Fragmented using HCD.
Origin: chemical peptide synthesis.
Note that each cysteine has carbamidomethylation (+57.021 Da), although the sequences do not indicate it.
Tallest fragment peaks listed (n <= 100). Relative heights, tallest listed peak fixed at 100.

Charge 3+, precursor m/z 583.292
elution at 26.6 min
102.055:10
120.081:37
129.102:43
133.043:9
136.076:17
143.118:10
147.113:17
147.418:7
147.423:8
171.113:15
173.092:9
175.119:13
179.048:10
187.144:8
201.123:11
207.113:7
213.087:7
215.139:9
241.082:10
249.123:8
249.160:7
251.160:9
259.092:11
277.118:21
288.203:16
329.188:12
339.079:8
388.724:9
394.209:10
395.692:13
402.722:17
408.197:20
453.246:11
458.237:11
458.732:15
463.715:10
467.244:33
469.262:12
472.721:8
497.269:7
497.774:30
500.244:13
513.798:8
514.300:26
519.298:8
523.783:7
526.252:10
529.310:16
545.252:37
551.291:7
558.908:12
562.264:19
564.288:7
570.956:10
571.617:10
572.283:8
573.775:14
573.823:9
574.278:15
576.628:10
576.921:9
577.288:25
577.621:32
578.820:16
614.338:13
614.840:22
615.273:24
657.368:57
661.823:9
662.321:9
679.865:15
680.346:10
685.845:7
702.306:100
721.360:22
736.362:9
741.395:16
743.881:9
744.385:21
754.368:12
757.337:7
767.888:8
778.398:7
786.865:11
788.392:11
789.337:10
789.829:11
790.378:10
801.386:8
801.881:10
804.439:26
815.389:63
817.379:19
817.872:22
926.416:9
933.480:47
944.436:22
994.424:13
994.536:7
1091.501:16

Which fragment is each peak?
147.113: y1
207.113: y3++
500.244: y4
615.273: y5
702.306: y6
815.389: y7
408.197: y7++
944.436: y8
472.721: y8++
1091.501: y9
564.288: y14+++
529.310: b5
657.368: b6
329.188: b6++
804.439: b7
402.722: b7++
933.480: b8
467.244: b8++
523.783: b9++
801.386: b14++
129.102: y1-H2O
926.416: y8-H2O
463.715: y8-H2O++
394.209: b7-NH3++
458.237: b8-H2O++
458.732: b8-NH3++
577.288: parent-H2O+++
577.621: parent-NH3+++
187.144: internal TL-CO
201.123: internal IS
215.139: internal TL
249.123: internal FE-CO
277.118: internal FE
102.055: imm. E
120.081: imm. F
801.881: b14++ isotope

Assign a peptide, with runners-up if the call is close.
GTRTLQFEISDSHEK [0.99]